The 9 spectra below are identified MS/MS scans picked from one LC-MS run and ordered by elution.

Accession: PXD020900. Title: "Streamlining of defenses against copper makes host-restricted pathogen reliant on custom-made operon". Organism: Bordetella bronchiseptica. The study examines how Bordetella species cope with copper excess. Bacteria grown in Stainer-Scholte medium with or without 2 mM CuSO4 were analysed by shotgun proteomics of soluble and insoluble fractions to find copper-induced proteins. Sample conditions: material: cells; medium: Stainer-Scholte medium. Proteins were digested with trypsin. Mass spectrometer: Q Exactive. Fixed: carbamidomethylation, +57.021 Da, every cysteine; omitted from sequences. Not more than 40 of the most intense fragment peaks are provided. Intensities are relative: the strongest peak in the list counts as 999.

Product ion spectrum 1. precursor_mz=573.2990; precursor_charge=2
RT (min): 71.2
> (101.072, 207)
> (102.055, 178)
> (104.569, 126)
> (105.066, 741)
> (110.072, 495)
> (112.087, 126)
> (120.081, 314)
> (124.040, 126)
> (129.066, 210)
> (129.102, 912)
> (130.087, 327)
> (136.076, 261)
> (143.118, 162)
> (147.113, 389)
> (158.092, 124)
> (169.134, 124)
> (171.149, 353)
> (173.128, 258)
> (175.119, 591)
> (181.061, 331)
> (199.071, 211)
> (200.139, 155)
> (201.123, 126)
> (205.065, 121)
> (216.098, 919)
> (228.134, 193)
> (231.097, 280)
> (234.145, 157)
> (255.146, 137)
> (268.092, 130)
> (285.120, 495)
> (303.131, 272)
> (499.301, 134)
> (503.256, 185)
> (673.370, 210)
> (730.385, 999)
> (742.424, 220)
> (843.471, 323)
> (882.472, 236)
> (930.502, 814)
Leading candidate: SQSIGGLAQER (prob. 0.99)
Chemical formula: C46H80N16O18 | Mass error: -0.2 ppm | Measured neutral mass: 1144.583 Da
Assigned peaks: y1 at 175.119, y4 at 503.256, y6 at 673.370, y7 at 730.385, y8 at 843.471, y9 at 930.502, b2 at 216.098, b3 at 303.131, y1-NH3 at 158.092, b2-NH3 at 199.071, b3-H2O at 285.120, internal SI-CO at 173.128, internal SI at 201.123, internal IGG at 228.134, imm(Q) at 101.072, imm(E) at 102.055, imm(R-NH3) at 112.087

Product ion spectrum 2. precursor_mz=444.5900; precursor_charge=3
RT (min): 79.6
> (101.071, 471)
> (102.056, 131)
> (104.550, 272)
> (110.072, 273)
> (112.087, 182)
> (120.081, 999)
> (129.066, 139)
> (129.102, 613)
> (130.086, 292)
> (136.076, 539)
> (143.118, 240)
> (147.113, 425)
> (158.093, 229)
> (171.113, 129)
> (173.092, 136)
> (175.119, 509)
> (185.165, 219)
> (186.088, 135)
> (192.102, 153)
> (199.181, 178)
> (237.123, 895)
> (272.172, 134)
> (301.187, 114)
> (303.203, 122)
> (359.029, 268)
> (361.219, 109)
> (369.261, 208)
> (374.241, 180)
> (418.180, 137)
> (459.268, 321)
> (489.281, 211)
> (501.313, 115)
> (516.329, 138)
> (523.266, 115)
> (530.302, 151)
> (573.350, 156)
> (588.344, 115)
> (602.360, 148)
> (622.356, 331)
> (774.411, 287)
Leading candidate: RVLFGQTAANVR (prob. 0.99)
Chemical formula: C58H98N20O16 | Mass error: +0.9 ppm | Measured neutral mass: 1330.748 Da
Assigned peaks: y1 at 175.119, y4 at 459.268, y5 at 530.302, b3 at 369.261, b4 at 516.329, b5 at 573.350, y1-NH3 at 158.093, b2-NH3++ at 120.081, imm(Q) at 101.071, imm(R-NH3) at 112.087

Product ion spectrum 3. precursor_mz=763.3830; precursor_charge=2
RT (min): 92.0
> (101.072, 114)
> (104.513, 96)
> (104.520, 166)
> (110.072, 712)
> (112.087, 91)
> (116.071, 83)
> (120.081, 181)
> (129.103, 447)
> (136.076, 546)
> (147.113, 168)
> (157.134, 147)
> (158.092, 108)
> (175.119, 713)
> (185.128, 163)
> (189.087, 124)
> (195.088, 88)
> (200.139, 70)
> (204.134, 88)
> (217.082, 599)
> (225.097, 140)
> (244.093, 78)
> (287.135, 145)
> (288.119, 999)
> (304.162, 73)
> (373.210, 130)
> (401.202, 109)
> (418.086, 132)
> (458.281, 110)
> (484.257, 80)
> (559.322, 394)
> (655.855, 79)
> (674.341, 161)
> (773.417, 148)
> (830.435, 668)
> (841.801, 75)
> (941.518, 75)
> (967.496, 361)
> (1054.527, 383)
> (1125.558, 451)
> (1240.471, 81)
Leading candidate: TDAIASHGVDAAIER (prob. 0.99)
Chemical formula: C63H104N20O24 | Mass error: -1.2 ppm | Measured neutral mass: 1524.751 Da
Assigned peaks: y1 at 175.119, y2 at 304.162, y5 at 559.322, y6 at 674.341, y7 at 773.417, y8 at 830.435, y9 at 967.496, y9++ at 484.257, y10 at 1054.527, y11 at 1125.558, b2 at 217.082, b3 at 288.119, b4 at 401.202, y1-NH3 at 158.092, y2-NH3 at 287.135, a2 at 189.087, a4 at 373.210, internal AI-CO at 157.134, internal AI at 185.128, internal HG at 195.088, internal SH at 225.097, imm(H) at 110.072, imm(R-NH3) at 112.087

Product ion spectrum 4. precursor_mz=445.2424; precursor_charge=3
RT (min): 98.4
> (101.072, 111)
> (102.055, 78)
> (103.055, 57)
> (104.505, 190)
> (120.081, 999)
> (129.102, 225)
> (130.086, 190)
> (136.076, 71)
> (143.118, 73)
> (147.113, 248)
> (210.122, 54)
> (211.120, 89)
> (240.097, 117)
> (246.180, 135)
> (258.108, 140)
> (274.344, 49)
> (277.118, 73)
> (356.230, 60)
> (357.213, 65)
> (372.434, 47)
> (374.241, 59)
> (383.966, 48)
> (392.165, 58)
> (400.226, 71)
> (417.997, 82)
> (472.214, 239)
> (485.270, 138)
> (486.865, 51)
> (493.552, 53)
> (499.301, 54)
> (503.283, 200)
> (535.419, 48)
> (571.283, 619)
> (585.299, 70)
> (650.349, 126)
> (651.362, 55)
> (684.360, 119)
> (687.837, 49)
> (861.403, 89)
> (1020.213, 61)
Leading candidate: VAREDLFEQVK (prob. 0.99)
Chemical formula: C59H96N16O19 | Mass error: +1.2 ppm | Measured neutral mass: 1332.705 Da
Assigned peaks: y1 at 147.113, y2 at 246.180, y3 at 374.241, y4 at 503.283, y5 at 650.349, b5 at 571.283, b6 at 684.360, y1-H2O at 129.102, y1-NH3 at 130.086, y3-H2O at 356.230, y3-NH3 at 357.213, y4-H2O at 485.270, b10-H2O++ at 585.299, a2 at 143.118, internal EQ-H2O at 240.097, internal EQ at 258.108, internal FE at 277.118, internal ARED at 472.214, imm(Q) at 101.072, imm(E) at 102.055, imm(F) at 120.081

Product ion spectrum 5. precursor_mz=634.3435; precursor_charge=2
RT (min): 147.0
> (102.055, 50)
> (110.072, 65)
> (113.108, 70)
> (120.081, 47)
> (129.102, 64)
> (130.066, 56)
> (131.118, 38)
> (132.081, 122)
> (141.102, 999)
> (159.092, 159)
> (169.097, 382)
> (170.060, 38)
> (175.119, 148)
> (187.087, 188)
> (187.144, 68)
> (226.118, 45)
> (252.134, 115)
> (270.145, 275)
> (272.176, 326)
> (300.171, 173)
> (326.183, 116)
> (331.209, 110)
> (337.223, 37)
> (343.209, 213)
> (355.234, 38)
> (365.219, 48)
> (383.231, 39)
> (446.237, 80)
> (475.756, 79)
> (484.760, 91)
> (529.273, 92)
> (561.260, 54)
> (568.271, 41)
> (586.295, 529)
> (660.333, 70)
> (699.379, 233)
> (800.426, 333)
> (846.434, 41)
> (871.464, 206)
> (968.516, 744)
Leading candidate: LWPATLGGEPAR (prob. 0.98)
Chemical formula: C58H90N16O16 | Mass error: +0.3 ppm | Measured neutral mass: 1266.672 Da
Assigned peaks: y1 at 175.119, y3 at 343.209, y5 at 529.273, y6 at 586.295, y7 at 699.379, y8 at 800.426, y9 at 871.464, y10 at 968.516, y10++ at 484.760, b2 at 300.171, y3-NH3 at 326.183, y10-H2O++ at 475.756, a2 at 272.176, internal PA-CO at 141.102, internal PA at 169.097, internal PAT-H2O at 252.134, internal PAT at 270.145, internal PATL at 383.231, imm(E) at 102.055, imm(W) at 159.092

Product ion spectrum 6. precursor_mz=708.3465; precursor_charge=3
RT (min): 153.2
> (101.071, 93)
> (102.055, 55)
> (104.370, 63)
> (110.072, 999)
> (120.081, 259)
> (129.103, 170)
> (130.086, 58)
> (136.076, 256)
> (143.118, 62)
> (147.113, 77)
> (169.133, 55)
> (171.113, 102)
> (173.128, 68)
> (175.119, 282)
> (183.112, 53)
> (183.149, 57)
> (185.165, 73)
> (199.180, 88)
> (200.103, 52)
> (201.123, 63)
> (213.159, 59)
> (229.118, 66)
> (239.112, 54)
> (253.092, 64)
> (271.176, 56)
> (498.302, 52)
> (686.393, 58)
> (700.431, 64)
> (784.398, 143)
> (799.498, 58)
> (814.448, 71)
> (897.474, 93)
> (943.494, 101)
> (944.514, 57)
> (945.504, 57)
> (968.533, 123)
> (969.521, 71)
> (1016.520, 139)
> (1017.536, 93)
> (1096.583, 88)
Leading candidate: IDHTYPYHQAIGFYLER (prob. 0.90)
Chemical formula: C100H139N25O27 | Mass error: -4.5 ppm | Measured neutral mass: 2122.018 Da
Assigned peaks: y1 at 175.119, y6 at 784.398, y7 at 897.474, y8 at 968.533, y9 at 1096.583, b2 at 229.118, a2 at 201.123, internal IG-CO at 143.118, internal IG at 171.113, internal QA at 200.103, internal HT at 239.112, internal DH at 253.092, imm(Q) at 101.071, imm(E) at 102.055, imm(H) at 110.072, imm(F) at 120.081, imm(Y) at 136.076

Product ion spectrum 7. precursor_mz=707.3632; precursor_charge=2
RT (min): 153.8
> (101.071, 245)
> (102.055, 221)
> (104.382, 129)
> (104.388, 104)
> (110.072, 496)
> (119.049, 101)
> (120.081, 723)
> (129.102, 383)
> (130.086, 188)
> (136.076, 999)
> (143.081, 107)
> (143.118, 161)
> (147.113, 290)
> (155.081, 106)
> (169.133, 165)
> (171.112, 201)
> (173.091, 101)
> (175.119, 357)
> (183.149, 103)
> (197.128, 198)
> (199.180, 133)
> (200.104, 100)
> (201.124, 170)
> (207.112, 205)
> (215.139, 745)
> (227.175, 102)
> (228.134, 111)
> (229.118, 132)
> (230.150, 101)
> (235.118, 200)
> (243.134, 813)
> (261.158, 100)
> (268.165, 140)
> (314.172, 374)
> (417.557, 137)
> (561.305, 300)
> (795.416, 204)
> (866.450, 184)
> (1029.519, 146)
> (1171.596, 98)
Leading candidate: LEAAYAPHPVAGFA (prob. 0.90)
Chemical formula: C67H96N16O18 | Mass error: +2.1 ppm | Measured neutral mass: 1412.712 Da
Assigned peaks: y6 at 561.305, y8 at 795.416, y9 at 866.450, y10 at 1029.519, y12 at 1171.596, b2 at 243.134, b3 at 314.172, a2 at 215.139, internal AA at 143.081, internal VA-CO at 143.118, internal PV-CO at 169.133, internal VA at 171.112, internal PV at 197.128, internal VAG at 228.134, internal PH at 235.118, internal PVA at 268.165, imm(E) at 102.055, imm(H) at 110.072, imm(F) at 120.081, imm(Y) at 136.076

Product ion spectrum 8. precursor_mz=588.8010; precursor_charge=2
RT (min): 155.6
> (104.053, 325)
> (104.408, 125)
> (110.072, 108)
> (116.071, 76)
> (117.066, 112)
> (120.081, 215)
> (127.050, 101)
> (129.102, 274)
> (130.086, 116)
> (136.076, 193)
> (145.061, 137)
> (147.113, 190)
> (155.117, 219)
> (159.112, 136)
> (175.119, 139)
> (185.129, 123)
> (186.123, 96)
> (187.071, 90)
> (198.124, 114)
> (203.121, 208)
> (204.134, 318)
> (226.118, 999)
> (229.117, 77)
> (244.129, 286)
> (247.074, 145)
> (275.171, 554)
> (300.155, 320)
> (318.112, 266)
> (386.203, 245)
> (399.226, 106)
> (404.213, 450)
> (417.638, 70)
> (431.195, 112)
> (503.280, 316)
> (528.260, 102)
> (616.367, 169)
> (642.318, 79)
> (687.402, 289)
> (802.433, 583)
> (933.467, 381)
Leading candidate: GSVMDALVEAGK (prob. 0.99)
Chemical formula: C49H85N13O18S | Mass error: +1.5 ppm | Measured neutral mass: 1175.587 Da
Assigned peaks: y1 at 147.113, y2 at 204.134, y3 at 275.171, y4 at 404.213, y5 at 503.280, y6 at 616.367, y7 at 687.402, y8 at 802.433, y9 at 933.467, b2 at 145.061, b3 at 244.129, y1-H2O at 129.102, y1-NH3 at 130.086, y2-H2O at 186.123, y4-H2O at 386.203, b2-H2O at 127.050, b3-H2O at 226.118, a2 at 117.066, internal AL at 185.129, internal DA at 187.071, internal VE at 229.117, internal MD at 247.074, internal DAL at 300.155, internal MDA at 318.112, internal DALV at 399.226, internal MDAL at 431.195, imm(M) at 104.053

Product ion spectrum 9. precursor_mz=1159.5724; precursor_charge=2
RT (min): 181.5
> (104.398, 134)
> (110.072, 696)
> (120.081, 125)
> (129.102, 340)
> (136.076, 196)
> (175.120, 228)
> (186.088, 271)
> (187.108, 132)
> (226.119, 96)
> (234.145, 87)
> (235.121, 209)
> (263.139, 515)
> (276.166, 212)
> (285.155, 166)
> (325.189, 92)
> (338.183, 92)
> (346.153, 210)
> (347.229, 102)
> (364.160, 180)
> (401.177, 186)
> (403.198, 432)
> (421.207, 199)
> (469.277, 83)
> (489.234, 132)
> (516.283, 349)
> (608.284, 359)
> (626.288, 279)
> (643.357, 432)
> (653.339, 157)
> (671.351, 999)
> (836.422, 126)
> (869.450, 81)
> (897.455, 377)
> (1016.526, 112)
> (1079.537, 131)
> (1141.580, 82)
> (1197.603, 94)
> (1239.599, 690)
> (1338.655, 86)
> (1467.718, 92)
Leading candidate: DKPAPDNLEVPPYQYLSDTR (prob. 0.90)
Chemical formula: C103H156N26O35 | Mass error: +3.3 ppm | Measured neutral mass: 2317.130 Da
Assigned peaks: y1 at 175.120, y2 at 276.166, y10 at 1239.599, y11 at 1338.655, y12 at 1467.718, b10 at 1079.537, b2-H2O at 226.119, imm(Y) at 136.076